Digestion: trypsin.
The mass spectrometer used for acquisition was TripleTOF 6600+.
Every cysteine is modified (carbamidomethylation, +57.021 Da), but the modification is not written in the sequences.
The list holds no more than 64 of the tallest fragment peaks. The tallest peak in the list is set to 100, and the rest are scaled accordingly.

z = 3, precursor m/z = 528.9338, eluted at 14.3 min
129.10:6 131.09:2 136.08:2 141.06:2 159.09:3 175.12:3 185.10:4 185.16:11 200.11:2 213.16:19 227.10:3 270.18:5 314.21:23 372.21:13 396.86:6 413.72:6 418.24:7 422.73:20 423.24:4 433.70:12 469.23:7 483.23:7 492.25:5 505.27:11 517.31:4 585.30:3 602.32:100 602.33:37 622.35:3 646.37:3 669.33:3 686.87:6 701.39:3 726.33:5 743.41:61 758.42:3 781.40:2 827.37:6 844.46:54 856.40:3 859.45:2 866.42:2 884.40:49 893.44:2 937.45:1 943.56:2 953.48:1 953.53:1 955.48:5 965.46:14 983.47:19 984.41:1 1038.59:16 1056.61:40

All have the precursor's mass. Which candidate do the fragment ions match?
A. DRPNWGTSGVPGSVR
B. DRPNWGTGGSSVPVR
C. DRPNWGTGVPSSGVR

Option C: DRPNWGTGVPSSGVR. Totals of matched b and y ions: 8 for A, 9 for B and 13 for C.

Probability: 0.99
Annotation: 159.09 [imm W]; 175.12 [y1+]; 185.10 [b3++]; 418.24 [y4+]; 433.70 [b8-H2O++]; 483.23 [b4+]; 505.27 [y5+]; 585.30 [y6-NH3+]; 602.32 [y6+]; 701.39 [y7+]; 726.33 [b6+]; 758.42 [y8+]; 827.37 [b7+]; 856.40 [a8+]; 859.45 [y9+]; 884.40 [b8+]; 955.48 [a9+]; 965.46 [b9-H2O+]; 983.47 [b9+]